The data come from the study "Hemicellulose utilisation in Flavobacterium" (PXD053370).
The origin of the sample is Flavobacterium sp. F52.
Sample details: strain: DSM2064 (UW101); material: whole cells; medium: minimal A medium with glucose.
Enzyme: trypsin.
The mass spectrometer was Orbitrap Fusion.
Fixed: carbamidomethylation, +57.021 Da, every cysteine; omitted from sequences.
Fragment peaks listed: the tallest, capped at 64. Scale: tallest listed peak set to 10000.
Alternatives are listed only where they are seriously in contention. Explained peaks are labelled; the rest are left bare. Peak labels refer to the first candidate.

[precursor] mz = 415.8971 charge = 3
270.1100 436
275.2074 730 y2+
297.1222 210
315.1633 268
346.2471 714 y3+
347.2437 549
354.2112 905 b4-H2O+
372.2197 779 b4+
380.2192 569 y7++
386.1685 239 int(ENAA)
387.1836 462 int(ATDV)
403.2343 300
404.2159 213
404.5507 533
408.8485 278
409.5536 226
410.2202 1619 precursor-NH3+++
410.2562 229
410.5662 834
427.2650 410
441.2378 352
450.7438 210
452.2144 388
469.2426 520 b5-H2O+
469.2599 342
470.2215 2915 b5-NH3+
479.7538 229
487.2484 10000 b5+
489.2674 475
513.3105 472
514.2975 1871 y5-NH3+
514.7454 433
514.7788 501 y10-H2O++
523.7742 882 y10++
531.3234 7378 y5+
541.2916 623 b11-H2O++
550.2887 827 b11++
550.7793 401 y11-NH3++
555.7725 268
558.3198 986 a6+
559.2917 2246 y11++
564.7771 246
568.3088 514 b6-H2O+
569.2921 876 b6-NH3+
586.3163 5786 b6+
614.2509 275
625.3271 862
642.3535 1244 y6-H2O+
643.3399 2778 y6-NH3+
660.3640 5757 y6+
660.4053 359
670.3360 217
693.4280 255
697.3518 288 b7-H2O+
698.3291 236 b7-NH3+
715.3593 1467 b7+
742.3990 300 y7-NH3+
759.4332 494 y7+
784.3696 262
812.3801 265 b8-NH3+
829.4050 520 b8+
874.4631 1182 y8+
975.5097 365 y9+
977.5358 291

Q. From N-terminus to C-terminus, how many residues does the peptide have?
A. 12 residues.

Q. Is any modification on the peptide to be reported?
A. No.

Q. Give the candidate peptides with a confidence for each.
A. KAATDVENAAKK
Match confidence: 99%
Next best: none close